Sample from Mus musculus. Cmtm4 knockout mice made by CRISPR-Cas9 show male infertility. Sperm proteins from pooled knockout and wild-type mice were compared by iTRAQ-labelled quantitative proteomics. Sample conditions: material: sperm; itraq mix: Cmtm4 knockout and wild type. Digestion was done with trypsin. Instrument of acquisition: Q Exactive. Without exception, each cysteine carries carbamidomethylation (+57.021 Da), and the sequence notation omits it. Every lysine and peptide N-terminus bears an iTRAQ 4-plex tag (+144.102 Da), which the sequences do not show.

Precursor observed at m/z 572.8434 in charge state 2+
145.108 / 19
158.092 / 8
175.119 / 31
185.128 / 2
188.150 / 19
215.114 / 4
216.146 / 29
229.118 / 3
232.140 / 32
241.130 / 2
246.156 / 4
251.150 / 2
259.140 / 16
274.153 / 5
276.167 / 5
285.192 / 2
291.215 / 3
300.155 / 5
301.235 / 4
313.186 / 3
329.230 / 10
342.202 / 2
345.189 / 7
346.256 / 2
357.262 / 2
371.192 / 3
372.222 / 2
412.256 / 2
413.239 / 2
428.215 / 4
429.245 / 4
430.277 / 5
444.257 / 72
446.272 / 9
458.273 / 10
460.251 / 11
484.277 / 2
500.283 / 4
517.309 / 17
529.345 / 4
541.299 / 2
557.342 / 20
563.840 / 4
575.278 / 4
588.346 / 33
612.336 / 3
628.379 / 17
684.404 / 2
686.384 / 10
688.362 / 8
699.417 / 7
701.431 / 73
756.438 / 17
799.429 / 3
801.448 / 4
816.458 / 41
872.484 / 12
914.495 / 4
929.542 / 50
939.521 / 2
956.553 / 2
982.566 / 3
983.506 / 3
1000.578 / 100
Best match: ALDLAAGITR
Assignment confidence: 99%
Runners-up: none
PTMs: only the fixed ones
Molecular formula: C47[13C]3H89N14[15N]O15
Theoretical neutral mass: 1143.6734 Da
Precursor error: -1.0 ppm
Matched intensity: 68%
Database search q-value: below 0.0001
Source protein: Receptor expression-enhancing protein 6 (Reep6, Q9JM62)
Protein's organism: Mus musculus
Stretches of unproven order: none
Fragment annotation: tag ion 145.108, y(1)-NH3 158.092, y(1) 175.119, int. LA 185.128, a(1) 188.150, b(1) 216.146, int. LD 229.118, y(2)-NH3 259.140, y(2) 276.167, int. DLA 300.155, a(2) 301.235, int. LAAG 313.186, b(2) 329.230, int. LDL 342.202, int. DLAA 371.192, y(3)-NH3 372.222, int. LDLA 413.239, y(4)-NH3 429.245, b(3) 444.257, y(4) 446.272, y(5)-NH3 500.283, y(5) 517.309, a(4) 529.345, b(4) 557.342, p-H2O^2+ 563.840, y(6) 588.346, b(5) 628.379, y(7)-NH3 684.404, b(6) 699.417, y(7) 701.431, b(7) 756.438, y(8)-NH3 799.429, y(8) 816.458, y(9) 929.542